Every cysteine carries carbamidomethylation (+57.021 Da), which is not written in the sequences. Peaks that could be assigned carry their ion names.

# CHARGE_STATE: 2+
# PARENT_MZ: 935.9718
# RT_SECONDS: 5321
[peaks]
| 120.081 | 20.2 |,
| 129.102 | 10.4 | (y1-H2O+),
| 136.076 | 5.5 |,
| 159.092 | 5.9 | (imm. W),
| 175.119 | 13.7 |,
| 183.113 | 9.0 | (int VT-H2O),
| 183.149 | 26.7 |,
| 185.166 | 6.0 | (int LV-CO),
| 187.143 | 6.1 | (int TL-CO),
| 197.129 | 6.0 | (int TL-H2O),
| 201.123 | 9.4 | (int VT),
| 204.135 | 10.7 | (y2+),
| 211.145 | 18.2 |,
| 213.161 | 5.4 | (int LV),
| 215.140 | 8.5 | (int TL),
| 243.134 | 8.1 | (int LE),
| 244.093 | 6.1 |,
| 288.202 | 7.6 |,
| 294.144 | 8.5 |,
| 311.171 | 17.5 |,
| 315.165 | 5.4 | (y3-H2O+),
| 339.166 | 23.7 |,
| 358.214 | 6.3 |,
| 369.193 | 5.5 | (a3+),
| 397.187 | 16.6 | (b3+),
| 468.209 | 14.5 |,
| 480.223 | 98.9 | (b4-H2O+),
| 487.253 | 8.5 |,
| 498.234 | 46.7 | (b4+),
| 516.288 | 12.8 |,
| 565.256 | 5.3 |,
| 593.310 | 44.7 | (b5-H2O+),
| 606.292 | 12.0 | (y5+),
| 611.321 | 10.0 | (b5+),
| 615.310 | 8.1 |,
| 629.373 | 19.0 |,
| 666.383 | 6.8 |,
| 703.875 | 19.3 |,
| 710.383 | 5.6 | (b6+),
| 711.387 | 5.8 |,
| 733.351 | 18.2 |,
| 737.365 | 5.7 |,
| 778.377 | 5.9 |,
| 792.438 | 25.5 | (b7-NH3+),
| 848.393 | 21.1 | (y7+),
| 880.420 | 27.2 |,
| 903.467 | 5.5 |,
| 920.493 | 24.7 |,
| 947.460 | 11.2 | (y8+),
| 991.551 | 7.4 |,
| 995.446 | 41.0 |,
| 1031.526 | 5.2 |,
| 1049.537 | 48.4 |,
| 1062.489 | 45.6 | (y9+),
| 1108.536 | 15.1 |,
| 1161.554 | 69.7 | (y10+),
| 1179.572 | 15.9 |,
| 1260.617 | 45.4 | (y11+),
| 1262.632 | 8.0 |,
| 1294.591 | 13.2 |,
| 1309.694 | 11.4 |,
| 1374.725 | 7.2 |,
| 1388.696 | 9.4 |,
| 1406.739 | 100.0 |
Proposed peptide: [Gln->pyro-Glu]-QWVTLVVDVNQCLEGK - confident, 99%
Modifications: cyclisation to pyroglutamate on the N-terminus
Chemical formula: C83H131N21O26S
Calculated mass: 1869.9295 Da
Precursor mass error: -0.2 ppm
Intensity explained: 47%
From protein: Ras GTPase-activating-like protein IQGAP2 (IQGAP2, Q13576)
Residues: 537-552
Protein's organism: Homo sapiens
Order taken from the database: Q1-V3, N10-Q11, C12-E14, G15-K16

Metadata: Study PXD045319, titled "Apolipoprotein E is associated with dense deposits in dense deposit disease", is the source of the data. The analysed material came from Homo sapiens. Digestion: trypsin.